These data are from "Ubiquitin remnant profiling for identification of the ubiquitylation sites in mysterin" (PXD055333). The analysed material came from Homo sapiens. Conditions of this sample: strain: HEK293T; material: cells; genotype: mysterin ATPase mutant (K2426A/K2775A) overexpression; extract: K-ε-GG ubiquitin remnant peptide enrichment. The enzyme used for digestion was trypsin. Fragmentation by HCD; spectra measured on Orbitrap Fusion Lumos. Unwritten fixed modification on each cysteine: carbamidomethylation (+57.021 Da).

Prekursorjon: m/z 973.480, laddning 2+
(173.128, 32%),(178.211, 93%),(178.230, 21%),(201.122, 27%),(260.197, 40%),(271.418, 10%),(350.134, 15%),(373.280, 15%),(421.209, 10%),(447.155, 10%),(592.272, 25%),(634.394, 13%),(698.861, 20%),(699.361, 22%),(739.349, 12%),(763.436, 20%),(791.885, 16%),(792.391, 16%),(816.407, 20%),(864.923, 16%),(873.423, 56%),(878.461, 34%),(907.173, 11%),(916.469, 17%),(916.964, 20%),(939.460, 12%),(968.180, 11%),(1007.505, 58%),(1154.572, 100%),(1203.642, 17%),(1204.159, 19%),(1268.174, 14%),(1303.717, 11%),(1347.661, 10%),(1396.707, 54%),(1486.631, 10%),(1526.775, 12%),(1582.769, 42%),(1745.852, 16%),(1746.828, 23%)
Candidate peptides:
- SIYGEK(gg)FEDENFILK [0.99]
Modified residues: a diglycine remnant of ubiquitin on K6; Monoisotopic mass: 1944.9469 Da; Backbone bonds with an ion: 11 of 14; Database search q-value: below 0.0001; Source protein: Peptidyl-prolyl cis-trans isomerase A (PPIA, P62937); Protein positions: 77-91; Taxon: Homo sapiens; Precursor neutral mass: 1944.945 Da; Order taken from the database: S1-I2, N11-F12, L14-K15
Ion assignments:
ion	m/z
y9	1154.572
y8	1007.505
y13 2+	873.423
y10	1396.707
y12	1582.769
y2	260.197
y7	878.461
a2	173.128
b2	201.122
b9 2+	592.272
y10 2+ isotope	699.361
y6	763.436
y10 2+	698.861
b6	792.391
y13	1745.852
y12 2+	791.885
y3	373.280
int. YGE	350.134
y5	634.394
b7	939.460
b4	421.209